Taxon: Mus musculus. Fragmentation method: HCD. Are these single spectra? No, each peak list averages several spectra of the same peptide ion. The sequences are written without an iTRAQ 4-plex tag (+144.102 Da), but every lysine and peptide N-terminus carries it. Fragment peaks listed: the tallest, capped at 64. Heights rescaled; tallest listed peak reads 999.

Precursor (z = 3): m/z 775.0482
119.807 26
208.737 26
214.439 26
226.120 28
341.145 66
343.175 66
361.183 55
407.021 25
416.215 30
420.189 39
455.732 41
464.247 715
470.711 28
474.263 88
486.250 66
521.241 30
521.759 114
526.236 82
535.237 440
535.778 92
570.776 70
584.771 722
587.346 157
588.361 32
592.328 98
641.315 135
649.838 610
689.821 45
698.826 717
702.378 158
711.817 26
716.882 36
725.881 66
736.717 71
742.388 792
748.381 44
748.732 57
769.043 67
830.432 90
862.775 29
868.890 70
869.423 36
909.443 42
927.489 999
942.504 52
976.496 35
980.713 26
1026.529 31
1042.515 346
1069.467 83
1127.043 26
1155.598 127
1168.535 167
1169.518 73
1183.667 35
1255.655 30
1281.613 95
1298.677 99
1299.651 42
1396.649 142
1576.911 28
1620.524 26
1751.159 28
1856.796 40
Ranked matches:
#1 ES(+79.97)IRETEVIDPQDLLEGR	0.95
Elemental formula: C92[13C]3H160N26[15N]O38P
Cleavages seen: 11 of 17
Labelled peaks: 226.12 [internal-PQ], 341.15 [internal-DPQ], 343.18 [b2-H3PO4], 361.18 [y3], 420.19 [b5^2+], 455.73 [y8-NH3^2+], 464.25 [y8^2+], 470.71 [b6^2+], 474.26 [y4], 486.25 [b7-H3PO4^2+], 521.76 [y9^2+], 526.24 [a3], 535.24 [b7^2+], 535.78 [b8-H3PO4^2+], 584.77 [b8^2+], 587.35 [y5], 592.33 [b9-H3PO4^2+], 641.32 [b9^2+], 649.84 [b10-H3PO4^2+], 689.82 [b10-H2O^2+], 698.83 [b10^2+], 702.38 [y6], 742.39 [prec-H3PO4^3+], 769.04 [prec-H2O^3+], 830.43 [y7], 868.89 [b13^2+], 927.49 [y8], 976.50 [y17-H3PO4^2+], 1042.52 [y9], 1069.47 [b7], 1155.60 [y10], 1168.54 [b8], 1281.61 [b9], 1298.68 [b10-H3PO4], 1396.65 [b10]